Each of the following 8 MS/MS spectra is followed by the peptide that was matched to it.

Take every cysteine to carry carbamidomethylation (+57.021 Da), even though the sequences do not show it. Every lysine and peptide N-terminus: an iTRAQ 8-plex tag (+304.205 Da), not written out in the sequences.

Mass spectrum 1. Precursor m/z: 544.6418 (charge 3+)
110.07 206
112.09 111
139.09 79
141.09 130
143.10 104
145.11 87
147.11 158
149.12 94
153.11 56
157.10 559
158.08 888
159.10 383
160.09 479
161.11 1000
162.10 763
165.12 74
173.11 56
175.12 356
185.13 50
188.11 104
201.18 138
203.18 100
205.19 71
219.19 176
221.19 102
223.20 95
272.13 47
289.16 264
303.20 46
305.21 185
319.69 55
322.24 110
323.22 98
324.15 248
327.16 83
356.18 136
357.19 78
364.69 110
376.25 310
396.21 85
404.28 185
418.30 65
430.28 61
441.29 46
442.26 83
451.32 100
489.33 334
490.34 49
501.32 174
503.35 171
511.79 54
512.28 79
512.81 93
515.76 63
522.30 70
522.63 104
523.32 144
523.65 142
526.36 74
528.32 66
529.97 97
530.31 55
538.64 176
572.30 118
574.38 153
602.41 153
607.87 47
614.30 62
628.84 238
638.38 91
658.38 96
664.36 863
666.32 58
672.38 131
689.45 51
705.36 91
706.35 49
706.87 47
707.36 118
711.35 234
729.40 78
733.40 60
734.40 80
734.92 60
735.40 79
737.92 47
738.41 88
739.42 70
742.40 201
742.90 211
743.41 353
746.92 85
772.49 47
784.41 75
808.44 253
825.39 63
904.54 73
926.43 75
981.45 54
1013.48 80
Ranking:
- ALLSTNPGRENR	99%
Modifications: only the fixed ones; Cleavages seen: 8 of 11
Marked peaks:
175.12 → y1
489.33 → b2
376.25 → b1
289.16 → y2
628.84 → y11^2
711.35 → y6-17
538.64 → p-18^3
602.41 → b3
356.18 → y6-17^2
672.38 → b10^2
572.30 → y10^2
112.09 → immonium R-17
364.69 → y6^2
1013.48 → y9-17
729.40 → b11^2
926.43 → y8-17
904.54 → b6
515.76 → y9^2
825.39 → y7-17
614.30 → y5-17
689.45 → b4
607.87 → b9^2
272.13 → y2-17
772.49 → b5-18

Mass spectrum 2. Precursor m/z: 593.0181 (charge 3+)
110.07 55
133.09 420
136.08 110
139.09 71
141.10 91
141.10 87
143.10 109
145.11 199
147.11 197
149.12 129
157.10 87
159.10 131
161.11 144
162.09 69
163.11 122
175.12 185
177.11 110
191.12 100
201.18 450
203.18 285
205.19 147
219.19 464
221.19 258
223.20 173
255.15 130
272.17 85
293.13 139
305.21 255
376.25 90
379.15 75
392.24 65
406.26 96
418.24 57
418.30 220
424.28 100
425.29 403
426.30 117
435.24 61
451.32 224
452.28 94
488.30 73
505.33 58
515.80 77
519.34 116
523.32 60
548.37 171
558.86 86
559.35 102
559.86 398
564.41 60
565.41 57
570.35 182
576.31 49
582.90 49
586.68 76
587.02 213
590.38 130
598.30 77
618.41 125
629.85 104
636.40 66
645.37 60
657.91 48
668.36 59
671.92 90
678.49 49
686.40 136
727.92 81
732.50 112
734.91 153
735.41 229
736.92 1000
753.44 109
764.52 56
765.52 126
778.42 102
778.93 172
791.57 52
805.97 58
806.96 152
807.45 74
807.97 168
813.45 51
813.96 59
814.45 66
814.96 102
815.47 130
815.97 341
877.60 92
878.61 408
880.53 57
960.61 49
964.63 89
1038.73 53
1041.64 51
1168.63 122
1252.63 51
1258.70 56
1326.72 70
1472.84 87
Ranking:
- TIVEKYYPR	90%
Modifications: only the fixed ones; Cleavages seen: 8 of 8
Marked peaks:
305.21 → cleaved tag
587.02 → p-18^3
175.12 → y1
686.40 → y8^2
590.38 → b5^2
255.15 → y2-17
618.41 → b3
519.34 → b2
136.08 → immonium Y
753.44 → b7^2
629.85 → y7^2
406.26 → b1
671.92 → b6^2
272.17 → y2
515.80 → y5^2
598.30 → y4
435.24 → y3
1258.70 → y7

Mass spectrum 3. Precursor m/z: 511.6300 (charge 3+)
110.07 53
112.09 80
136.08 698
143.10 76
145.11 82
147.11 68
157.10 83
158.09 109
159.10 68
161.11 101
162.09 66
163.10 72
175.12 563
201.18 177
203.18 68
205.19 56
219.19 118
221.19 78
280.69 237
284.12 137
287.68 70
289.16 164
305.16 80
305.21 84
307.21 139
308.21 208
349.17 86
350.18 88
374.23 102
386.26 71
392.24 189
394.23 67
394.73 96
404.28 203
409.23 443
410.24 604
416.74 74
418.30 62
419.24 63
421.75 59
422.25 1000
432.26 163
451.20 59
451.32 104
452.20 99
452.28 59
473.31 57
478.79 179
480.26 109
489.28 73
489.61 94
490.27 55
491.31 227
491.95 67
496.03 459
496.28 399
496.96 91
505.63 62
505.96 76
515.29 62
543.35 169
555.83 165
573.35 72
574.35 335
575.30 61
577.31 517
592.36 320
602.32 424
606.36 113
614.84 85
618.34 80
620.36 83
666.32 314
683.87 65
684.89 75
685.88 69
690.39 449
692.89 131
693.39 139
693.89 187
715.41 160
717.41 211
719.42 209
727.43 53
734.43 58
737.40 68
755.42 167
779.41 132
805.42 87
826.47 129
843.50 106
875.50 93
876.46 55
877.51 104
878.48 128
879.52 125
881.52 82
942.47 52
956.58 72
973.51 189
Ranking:
- VRPADIPGTFR	99%
Modifications: only the fixed ones; Cleavages seen: 10 of 10
Marked peaks:
422.25 → b5^2
175.12 → y1
577.31 → y5
690.39 → y6
280.69 → b2^2
404.28 → b1
973.51 → y9
478.79 → b6^2
543.35 → b2-17
555.83 → b8^2
289.16 → y5^2
284.12 → int. PAD
826.47 → b5-17
606.36 → b9^2
480.26 → y4
158.09 → y1-17
843.50 → b5
805.42 → y7
112.09 → immonium R-17
305.16 → y2-17
505.96 → p-17^3
956.58 → b6
505.63 → p-18^3
876.46 → y8

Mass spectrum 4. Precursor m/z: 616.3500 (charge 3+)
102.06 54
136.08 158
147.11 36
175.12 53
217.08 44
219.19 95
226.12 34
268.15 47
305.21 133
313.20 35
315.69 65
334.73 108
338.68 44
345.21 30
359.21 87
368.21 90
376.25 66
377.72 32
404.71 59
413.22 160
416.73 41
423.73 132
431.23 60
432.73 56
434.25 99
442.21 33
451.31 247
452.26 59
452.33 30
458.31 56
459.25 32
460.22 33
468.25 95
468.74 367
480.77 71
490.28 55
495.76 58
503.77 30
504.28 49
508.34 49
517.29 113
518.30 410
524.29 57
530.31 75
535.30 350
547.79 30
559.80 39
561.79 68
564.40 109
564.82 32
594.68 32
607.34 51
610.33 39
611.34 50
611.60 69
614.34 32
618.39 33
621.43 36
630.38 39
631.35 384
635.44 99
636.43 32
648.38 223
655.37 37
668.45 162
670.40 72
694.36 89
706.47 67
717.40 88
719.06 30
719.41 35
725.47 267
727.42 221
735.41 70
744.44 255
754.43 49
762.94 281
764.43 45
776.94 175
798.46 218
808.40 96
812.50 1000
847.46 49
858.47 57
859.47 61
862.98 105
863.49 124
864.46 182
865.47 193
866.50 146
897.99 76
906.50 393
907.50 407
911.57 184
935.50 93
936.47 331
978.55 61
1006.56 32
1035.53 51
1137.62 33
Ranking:
- AGSSSNQVSGPIGLIR	99%
Modifications: only the fixed ones; Cleavages seen: 10 of 15
Marked peaks:
812.50 → y8
936.47 → b7
725.47 → y7
911.57 → y9
668.45 → y6
305.21 → cleaved tag
334.73 → y6^2
808.40 → b6
694.36 → b5
376.25 → b1
458.31 → y4
175.12 → y1
607.34 → b4

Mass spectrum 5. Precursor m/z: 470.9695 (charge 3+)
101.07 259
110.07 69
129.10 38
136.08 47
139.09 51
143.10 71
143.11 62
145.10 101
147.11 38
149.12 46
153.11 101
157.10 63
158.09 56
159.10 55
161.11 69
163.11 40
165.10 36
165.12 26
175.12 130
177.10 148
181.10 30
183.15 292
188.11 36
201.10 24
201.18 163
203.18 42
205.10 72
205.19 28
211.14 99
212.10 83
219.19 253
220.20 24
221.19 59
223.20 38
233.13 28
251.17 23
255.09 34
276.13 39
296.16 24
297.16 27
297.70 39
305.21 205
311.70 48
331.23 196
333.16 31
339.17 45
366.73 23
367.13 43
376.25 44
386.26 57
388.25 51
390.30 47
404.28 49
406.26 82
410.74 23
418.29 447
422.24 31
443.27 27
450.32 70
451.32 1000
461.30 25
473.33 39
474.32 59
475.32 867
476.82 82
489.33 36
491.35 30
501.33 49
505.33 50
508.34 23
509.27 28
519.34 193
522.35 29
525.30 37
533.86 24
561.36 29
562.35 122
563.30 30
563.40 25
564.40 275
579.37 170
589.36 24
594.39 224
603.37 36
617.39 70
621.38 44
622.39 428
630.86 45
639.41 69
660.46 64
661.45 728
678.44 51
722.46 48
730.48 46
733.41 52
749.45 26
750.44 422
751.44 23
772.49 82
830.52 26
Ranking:
- IGFQPIK	95%
Modifications: only the fixed ones; Cleavages seen: 6 of 6
Marked peaks:
451.32 → y1
475.32 → b2
661.45 → y3
418.29 → b1
622.39 → b3
750.44 → b4
183.15 → int. PI-28
564.40 → y2
101.07 → immonium Q
594.39 → a3
305.21 → cleaved tag
331.23 → y3^2
177.10 → int. GF-28
211.14 → int. PI
772.49 → y4-17
205.10 → int. GF
733.41 → b4-17
390.30 → a1
276.13 → int. FQ

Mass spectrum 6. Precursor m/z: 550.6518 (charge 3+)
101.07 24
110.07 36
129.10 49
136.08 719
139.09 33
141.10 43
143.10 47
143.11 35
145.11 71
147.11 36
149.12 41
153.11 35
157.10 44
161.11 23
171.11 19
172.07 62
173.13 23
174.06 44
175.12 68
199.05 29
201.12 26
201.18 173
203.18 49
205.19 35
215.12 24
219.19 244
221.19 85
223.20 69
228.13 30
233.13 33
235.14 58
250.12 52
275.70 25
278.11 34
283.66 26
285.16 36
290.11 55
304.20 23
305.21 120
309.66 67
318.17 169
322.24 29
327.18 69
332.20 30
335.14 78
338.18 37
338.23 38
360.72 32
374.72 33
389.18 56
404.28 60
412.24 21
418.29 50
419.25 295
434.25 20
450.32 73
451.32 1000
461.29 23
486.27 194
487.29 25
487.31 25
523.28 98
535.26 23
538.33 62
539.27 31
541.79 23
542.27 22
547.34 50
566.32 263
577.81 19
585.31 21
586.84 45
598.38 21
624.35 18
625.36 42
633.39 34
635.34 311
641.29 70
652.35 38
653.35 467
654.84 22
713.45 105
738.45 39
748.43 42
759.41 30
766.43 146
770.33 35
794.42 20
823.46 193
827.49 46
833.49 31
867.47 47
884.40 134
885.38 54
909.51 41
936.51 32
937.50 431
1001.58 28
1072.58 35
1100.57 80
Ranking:
- NFSIGNYVK	99%
Modifications: only the fixed ones; Cleavages seen: 8 of 8
Marked peaks:
451.32 → y1
136.08 → immonium Y
653.35 → b3
937.50 → b6
635.34 → b3-18
419.25 → b1
566.32 → b2
823.46 → b5
766.43 → b4
305.21 → cleaved tag
713.45 → y3
1100.57 → b7
335.14 → int. GNY
538.33 → a2
172.07 → int. GN
250.12 → int. NY-28
827.49 → y4
625.36 → a3
909.51 → a6
738.45 → a4
285.16 → int. IGN
278.11 → int. NY
275.70 → y2^2
434.25 → y5-17^2
171.11 → int. IG

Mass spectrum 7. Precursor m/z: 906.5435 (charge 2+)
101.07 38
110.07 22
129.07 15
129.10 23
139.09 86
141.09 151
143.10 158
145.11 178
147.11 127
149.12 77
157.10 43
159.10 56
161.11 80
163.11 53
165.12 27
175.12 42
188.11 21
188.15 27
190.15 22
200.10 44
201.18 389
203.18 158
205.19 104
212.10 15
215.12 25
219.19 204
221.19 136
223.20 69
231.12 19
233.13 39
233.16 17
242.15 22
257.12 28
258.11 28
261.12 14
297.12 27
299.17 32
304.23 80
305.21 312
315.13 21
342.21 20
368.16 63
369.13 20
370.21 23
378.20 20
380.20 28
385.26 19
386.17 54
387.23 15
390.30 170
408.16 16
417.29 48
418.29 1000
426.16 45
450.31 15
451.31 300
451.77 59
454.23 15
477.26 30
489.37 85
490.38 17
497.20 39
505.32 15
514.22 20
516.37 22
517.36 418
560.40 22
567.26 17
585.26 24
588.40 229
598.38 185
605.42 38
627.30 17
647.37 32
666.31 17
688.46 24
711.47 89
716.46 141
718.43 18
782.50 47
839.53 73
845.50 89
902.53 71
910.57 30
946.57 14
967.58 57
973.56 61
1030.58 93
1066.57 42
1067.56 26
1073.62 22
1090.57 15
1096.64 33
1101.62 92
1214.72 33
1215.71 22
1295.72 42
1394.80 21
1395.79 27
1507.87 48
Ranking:
- IVAQEGAGALFK	99%
Modifications: only the fixed ones; Cleavages seen: 11 of 11
Marked peaks:
418.29 → b1
517.36 → b2
305.21 → cleaved tag
451.31 → y1
588.40 → b3
598.38 → y2
390.30 → a1
716.46 → b4
1030.58 → b8
1101.62 → b9
711.47 → y3
845.50 → b5
489.37 → a2
839.53 → y5
902.53 → b6
973.56 → b7
967.58 → y7
386.17 → int. AQEG
782.50 → y4
200.10 → int. AQ
1295.72 → y10
101.07 → immonium Q
1096.64 → y8
299.17 → int. VAQ
910.57 → y6
258.11 → int. QE
257.12 → int. GAGA
297.12 → int. QEG-18
688.46 → a4
242.15 → int. GAL
1073.62 → a9
560.40 → a3
315.13 → int. QEG
1394.80 → y11
129.07 → int. GA

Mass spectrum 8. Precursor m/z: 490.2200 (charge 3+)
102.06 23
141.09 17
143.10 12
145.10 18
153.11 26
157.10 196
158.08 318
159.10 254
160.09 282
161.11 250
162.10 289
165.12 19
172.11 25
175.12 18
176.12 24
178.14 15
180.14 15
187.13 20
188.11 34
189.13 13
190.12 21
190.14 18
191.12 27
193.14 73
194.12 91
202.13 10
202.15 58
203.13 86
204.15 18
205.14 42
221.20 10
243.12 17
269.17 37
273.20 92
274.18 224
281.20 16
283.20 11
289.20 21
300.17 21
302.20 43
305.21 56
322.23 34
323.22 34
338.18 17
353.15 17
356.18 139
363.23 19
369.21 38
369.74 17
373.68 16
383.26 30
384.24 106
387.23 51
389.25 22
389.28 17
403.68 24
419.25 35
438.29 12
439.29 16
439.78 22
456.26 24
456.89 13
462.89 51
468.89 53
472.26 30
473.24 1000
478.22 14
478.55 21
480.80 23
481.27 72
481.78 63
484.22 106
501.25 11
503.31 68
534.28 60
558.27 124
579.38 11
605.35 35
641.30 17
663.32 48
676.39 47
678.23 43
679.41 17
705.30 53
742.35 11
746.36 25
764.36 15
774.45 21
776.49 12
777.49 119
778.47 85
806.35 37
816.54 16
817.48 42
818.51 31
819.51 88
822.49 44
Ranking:
- NDETM(ox)GYYR	90%
Modifications: oxidation on M5; Cleavages seen: 8 of 8
Marked peaks:
558.27 → y4
484.22 → p-18^3
534.28 → b2
305.21 → cleaved tag
468.89 → p-64^3
705.30 → y5
663.32 → b3
806.35 → y6
419.25 → b1
746.36 → b4-18
403.68 → y6^2
102.06 → immonium E
175.12 → y1
353.15 → y5^2
641.30 → y5-64
338.18 → y2
764.36 → b4
742.35 → y6-64
501.25 → y3

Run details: In terms of species, the sample is from Phaeodactylum tricornutum. Digested with trypsin. Instrument used: LTQ Orbitrap Velos.